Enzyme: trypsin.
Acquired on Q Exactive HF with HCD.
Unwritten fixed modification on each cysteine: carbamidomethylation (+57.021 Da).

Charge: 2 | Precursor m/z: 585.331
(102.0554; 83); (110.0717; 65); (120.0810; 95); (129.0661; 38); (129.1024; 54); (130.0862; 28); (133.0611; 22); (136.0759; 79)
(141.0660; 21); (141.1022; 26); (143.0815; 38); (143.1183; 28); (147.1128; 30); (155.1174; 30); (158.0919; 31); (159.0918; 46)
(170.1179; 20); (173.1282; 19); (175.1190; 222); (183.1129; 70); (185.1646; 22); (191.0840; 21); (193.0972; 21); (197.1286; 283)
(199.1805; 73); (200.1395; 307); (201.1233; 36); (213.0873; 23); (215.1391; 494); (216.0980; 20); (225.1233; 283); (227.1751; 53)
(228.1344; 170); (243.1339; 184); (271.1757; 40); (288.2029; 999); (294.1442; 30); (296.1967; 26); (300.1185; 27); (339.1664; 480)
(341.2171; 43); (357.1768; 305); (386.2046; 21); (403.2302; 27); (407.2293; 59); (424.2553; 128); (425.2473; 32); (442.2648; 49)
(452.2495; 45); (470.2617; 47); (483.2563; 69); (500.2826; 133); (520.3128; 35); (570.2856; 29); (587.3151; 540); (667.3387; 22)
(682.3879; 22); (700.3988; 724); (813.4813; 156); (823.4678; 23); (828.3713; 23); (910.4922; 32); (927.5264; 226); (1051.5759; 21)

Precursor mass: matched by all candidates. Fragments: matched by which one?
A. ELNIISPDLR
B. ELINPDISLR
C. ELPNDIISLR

Best fit: A
How many b and y ions does each candidate match? 11 for A, 6 for B and 4 for C.

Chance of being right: 99%
Peak identities:
102.0554,a1
158.0919,y1-NH3
173.1282,int. IS-CO
175.1190,y1
183.1129,int. IS-H2O
199.1805,int. II-CO
200.1395,int. LN-CO
201.1233,int. IS
213.0873,int. PD
215.1391,a2
225.1233,b2-H2O
227.1751,int. II
228.1344,int. LN
243.1339,b2
271.1757,y2-NH3
288.2029,y2
300.1185,int. SPD
339.1664,b3-H2O
341.2171,int. LNI
357.1768,b3
386.2046,y3-NH3
403.2302,y3
442.2648,a4
452.2495,b4-H2O
470.2617,b4
483.2563,y4-NH3
500.2826,y4
570.2856,y5-NH3
587.3151,y5
682.3879,y6-H2O
700.3988,y6
813.4813,y7
910.4922,y8-NH3
927.5264,y8